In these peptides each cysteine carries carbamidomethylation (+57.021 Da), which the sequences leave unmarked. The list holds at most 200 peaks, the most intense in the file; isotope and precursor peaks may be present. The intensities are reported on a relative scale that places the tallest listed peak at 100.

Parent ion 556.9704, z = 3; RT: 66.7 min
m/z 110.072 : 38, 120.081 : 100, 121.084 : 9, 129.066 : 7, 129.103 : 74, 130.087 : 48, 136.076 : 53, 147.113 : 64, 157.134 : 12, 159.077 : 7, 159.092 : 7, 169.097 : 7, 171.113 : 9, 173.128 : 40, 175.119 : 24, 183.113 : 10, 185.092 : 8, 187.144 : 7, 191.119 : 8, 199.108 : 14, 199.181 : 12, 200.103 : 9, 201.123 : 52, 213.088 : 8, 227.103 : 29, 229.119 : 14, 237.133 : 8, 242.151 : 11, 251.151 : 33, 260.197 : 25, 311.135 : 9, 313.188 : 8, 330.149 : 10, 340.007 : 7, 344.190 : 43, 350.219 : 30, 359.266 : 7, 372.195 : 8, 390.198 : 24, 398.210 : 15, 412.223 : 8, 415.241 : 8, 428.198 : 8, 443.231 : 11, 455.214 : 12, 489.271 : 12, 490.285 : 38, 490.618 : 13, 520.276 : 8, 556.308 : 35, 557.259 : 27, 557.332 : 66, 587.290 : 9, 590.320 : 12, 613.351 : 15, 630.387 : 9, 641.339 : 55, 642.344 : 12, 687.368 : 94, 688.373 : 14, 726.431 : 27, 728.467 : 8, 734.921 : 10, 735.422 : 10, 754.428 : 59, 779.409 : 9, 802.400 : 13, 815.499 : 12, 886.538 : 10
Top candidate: LHVYAGILDPTVNEK
Match confidence: confident, 99%
Other candidates: none in contention
PTMs: none; Chemical formula: C76H121N19O23; Calculated monoisotopic mass: 1667.8883 Da; Precursor mass error: +0.7 ppm; Intensity explained: 59%; Cleavages seen: 10 of 14; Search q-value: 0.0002; Source protein: uracil phosphoribosyltransferase (LOC101256028, A0A3Q7IUF1); Residues the ladder does not order: L1-H2, Y4-G6, N13-E14
Interpreted peaks: 147.113 y(1)+, 390.198 y(3)+, 489.271 y(4)+, 590.320 y(5)+, 687.368 y(6)+, 344.190 y(6)++, 802.400 y(7)+, 251.151 b(2)+, 350.219 b(3)+, 641.339 b(6)+, 754.428 b(7)+, 129.103 y(1)-H2O+, 130.087 y(1)-NH3+, 372.195 y(3)-H2O+, 613.351 a(6)+, 726.431 a(7)+, 129.066 int AG, 171.113 int GI, 173.128 int TV-CO, 183.113 int TV-H2O, 185.092 int DP-CO, 199.108 int PT, 201.123 int TV, 213.088 int DP, 229.119 int LD, 242.151 int AGI, 412.223 int PTVN, 110.072 immonium H, 136.076 immonium Y, 642.344 b(6)+ M+1, 688.373 y(6)+ M+1

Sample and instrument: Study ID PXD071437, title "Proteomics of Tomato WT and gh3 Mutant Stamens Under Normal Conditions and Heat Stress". Source species: Solanum lycopersicum. Sample details: strain: Micro-Tom; material: stamens from 10 mm floral buds. Enzymatic digestion was performed using trypsin. Instrument used: Q Exactive.